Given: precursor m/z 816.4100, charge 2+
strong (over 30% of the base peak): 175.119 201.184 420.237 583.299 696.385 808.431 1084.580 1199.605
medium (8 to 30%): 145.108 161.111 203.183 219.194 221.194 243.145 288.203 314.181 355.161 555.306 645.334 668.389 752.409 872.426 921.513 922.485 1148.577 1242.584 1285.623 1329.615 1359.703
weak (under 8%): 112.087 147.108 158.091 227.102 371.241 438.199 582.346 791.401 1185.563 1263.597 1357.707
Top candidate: [iTRAQ8plex]-DYLPEQM[Oxidation]M[Oxidation]IR
Conf.: 0.99
Close rivals: none close
Mods: an iTRAQ 8-plex tag on the N-terminus, oxidation on M7 and oxidation on M8
Molecular formula: C63[13C]7H114N17[15N]O22S2
Matched intensity: 44%
Backbone bonds with an ion: 6 of 9
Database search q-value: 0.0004
From protein: Histidine--tRNA ligase, cytoplasmic (PTTT1_LOCUS33023, A0A8J9T006)
Location: 8-17
Species: Phaeodactylum tricornutum
Neutral mass: 1630.805 Da
Order not shown by the fragments: P4-E5, Q6-M8
Annotated peaks: y1 175.119, y2 288.203, b1 420.237, b2 583.299, b3 696.385, b5 922.485, y1-NH3 158.091, y3-CH4SO 371.241, y7-CH4SO 872.426, y9-CH4SO 1148.577, a2 555.306, a3 668.389, int(PEQ) 355.161, immonium R-NH3 112.087

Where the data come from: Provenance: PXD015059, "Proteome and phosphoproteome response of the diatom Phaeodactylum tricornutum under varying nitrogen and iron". Source species: Phaeodactylum tricornutum. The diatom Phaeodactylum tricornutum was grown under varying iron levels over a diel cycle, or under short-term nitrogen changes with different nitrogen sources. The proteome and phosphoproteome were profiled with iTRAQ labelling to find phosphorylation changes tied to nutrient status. Experimental condition: material: cells. Protease: trypsin. The instrument used was LTQ Orbitrap Velos.